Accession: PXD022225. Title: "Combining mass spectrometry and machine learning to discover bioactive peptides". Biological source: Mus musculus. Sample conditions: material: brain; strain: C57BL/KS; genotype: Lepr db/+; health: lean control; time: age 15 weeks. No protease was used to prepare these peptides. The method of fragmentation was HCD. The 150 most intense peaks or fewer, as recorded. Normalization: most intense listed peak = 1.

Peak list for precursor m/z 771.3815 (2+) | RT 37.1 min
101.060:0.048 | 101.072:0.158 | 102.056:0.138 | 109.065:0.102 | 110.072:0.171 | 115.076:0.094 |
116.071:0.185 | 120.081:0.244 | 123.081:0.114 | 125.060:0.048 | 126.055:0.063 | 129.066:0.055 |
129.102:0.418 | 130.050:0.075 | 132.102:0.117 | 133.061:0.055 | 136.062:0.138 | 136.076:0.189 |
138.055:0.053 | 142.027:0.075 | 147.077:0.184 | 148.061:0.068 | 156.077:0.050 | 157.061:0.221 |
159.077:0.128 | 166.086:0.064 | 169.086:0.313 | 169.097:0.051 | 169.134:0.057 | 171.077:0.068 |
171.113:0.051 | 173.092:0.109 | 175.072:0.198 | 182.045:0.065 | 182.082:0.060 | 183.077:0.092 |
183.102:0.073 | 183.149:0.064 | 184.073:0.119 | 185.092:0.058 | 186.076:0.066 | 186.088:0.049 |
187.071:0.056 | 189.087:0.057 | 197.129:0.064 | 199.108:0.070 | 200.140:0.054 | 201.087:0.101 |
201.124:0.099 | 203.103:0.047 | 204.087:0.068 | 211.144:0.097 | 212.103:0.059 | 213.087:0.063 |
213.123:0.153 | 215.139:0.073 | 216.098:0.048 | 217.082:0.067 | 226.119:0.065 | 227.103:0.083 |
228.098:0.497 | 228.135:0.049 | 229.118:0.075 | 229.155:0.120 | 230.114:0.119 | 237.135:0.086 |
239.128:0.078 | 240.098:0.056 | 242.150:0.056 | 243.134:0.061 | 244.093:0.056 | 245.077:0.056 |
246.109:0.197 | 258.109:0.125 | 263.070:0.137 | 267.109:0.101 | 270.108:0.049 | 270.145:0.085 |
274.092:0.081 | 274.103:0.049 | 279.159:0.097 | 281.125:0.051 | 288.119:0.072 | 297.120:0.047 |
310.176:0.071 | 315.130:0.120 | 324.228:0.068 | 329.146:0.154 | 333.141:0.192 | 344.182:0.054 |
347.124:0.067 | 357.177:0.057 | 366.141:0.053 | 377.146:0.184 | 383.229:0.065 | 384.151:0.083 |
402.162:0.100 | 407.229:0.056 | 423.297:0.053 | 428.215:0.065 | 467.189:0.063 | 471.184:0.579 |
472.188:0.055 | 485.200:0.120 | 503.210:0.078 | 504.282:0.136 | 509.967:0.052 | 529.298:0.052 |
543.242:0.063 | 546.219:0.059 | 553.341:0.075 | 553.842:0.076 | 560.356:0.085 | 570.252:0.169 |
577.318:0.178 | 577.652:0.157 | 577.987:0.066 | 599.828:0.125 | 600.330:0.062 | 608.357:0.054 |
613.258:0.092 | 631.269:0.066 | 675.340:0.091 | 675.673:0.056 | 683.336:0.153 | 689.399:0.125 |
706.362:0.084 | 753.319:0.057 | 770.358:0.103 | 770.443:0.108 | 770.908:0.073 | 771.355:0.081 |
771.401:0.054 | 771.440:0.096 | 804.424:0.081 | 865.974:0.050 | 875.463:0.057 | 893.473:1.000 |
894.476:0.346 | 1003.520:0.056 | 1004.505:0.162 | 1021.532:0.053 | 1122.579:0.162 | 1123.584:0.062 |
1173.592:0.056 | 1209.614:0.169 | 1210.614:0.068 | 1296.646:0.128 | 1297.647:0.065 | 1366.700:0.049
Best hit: SSASSTQPLLVHEDA, 99%
Modifications: none | Elemental formula: C64H104N18O26 | Theoretical neutral mass: 1540.7369 Da | Precursor error: +7.5 ppm | Intensity explained: 38% | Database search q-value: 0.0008 | Protein: Mast/stem cell growth factor receptor Kit (Kit, P05532) | Protein positions: 965-979 | Protein's organism: Mus musculus | Observed mass: 1540.748 Da | Residues whose order the peaks leave open: P8-L9, H12-A15
Ion assignments:
  471.184 y_4
  570.252 y_5 +V
  683.336 y_6 +L
  893.473 y_8 +PL
  1021.532 y_9 +Q
  1122.579 y_10 +T
  1209.614 y_11 +S
  1296.646 y_12 +S
  175.072 b_2 +SS
  246.109 b_3 +A
  333.141 b_4 +S
  187.071 y_2-H2O
  875.463 y_8-H2O
  1003.520 y_9-H2O
  1004.505 y_9-NH3
  675.340 y_13-H2O²⁺
  157.061 b_2-H2O
  228.098 b_3-H2O
  315.130 b_4-H2O
  402.162 b_5-H2O
  503.210 b_6-H2O
  631.269 b_7-H2O
  147.077 a_2
  324.228 PLL internal
  423.297 PLLV internal
  560.356 PLLVH internal
  689.399 PLLVHE internal
  101.072 imm(Q)
  102.056 imm(E)
  110.072 imm(H)
  472.188 y_4 M+1
  894.476 y_8 M+1
  1123.584 y_10 M+1
  1210.614 y_11 M+1
  1297.647 y_12 M+1